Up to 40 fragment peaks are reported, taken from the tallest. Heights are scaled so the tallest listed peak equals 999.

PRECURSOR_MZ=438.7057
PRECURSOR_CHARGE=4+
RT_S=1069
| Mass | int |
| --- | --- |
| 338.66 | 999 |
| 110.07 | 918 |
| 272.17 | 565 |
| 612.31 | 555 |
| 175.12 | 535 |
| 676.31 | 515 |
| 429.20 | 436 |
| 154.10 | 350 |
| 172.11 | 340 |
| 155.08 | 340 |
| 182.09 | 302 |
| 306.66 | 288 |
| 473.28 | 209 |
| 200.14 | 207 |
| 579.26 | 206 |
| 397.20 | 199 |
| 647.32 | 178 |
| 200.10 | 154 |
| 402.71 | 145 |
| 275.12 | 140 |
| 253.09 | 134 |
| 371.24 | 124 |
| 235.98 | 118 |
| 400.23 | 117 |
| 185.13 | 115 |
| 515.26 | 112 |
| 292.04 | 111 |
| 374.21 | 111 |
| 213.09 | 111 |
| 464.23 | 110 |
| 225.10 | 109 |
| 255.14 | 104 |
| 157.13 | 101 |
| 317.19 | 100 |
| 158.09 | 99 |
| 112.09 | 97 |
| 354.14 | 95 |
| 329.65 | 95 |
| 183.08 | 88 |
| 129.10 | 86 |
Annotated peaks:
| m/z | ion |
|---|---|
| 175.12 | y(1) |
| 317.19 | y(3) |
| 464.23 | y(4) |
| 579.26 | y(5) |
| 676.31 | y(6) |
| 338.66 | y(6)++ |
| 185.13 | b(2) |
| 158.09 | y(1)-NH3 |
| 400.23 | y(4)-CH4SO |
| 515.26 | y(5)-CH4SO |
| 612.31 | y(6)-CH4SO |
| 306.66 | y(6)-CH4SO++ |
| 329.65 | y(6)-H2O++ |
| 429.20 | y(8)-H2O++ |
| 157.13 | a(2) |
| 112.09 | imm(R-NH3) |
Best match: IADFDLSNQAPDM[Oxidation]AAR picked at isotope +1
Match confidence: 0.65
Next best: IADFDLSN[Deamidated]QAPDM[Oxidation]AAR (prob. 0.20); something else (prob. 0.15)

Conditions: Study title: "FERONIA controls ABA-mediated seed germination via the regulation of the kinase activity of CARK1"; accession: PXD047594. Taxonomy: Arabidopsis thaliana. Conditions of this sample: material: immunoprecipitated protein; extract: immunoprecipitation, tryptic digest. Peptides were produced with trypsin as the protease. Fragmentation: HCD; instrument: Q Exactive HF.